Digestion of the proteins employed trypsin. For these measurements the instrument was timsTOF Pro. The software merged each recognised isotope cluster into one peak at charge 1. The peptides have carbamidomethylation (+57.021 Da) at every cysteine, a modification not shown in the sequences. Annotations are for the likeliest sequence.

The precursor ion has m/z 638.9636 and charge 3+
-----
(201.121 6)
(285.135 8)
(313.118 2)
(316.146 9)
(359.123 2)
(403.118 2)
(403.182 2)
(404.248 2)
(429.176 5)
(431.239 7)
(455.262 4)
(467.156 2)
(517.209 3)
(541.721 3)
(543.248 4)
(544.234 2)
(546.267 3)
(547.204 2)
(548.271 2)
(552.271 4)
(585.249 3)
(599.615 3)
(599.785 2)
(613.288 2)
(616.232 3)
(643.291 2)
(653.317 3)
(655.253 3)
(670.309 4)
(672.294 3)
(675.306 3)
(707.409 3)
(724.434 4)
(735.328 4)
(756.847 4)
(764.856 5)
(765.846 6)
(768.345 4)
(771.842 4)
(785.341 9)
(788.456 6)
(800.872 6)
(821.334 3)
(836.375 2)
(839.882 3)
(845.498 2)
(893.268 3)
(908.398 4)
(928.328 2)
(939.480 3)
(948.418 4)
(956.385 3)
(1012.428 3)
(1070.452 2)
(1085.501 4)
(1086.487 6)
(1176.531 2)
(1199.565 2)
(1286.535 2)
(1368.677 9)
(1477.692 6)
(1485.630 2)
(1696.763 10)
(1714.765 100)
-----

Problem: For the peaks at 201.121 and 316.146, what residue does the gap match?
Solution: They sit 115.025 apart, and that matches aspartate (D) (residue mass 115.027).

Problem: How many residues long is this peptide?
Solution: 16 residues.

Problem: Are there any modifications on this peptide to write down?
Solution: None.

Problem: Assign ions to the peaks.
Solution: 201.121 b2; 285.135 int(FH); 316.146 b3; 431.239 y3; 543.248 y8^2; 546.267 y4; 599.785 y9^2; 675.306 y5; 764.856 y12^2; 948.418 y7; 1085.501 y8; 1368.677 y11; 1696.763 y14-18; 1714.765 y14

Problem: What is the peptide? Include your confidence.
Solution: TVDACGLIHCIEDFHK (prob. 99%)